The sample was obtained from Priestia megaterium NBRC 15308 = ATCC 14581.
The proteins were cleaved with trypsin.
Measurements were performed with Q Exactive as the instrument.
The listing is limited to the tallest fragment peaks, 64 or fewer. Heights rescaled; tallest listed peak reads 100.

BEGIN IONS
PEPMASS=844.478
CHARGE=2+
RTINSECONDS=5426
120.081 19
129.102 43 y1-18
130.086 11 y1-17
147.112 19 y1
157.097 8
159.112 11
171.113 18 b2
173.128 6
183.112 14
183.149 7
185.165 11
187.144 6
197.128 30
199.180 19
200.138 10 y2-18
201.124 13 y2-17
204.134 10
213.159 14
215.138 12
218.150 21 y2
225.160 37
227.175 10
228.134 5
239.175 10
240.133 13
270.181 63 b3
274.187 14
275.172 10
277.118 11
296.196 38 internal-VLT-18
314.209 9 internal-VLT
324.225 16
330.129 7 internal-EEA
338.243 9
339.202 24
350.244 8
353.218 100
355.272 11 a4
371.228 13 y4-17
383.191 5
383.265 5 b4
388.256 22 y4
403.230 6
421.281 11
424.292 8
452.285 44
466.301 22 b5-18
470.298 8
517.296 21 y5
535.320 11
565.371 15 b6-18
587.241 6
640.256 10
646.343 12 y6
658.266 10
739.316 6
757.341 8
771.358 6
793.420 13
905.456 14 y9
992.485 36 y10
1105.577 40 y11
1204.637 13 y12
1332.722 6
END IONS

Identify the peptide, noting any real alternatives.
IGVLTVLSGTTEEAVAK - 99%

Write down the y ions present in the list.
y1, y2, y4, y5, y6, y9, y10, y11 and y12.

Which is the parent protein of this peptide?
Elongation factor Ts (tsf, A0A0B6AK42), residues 162 to 178.

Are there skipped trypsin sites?
No site was missed.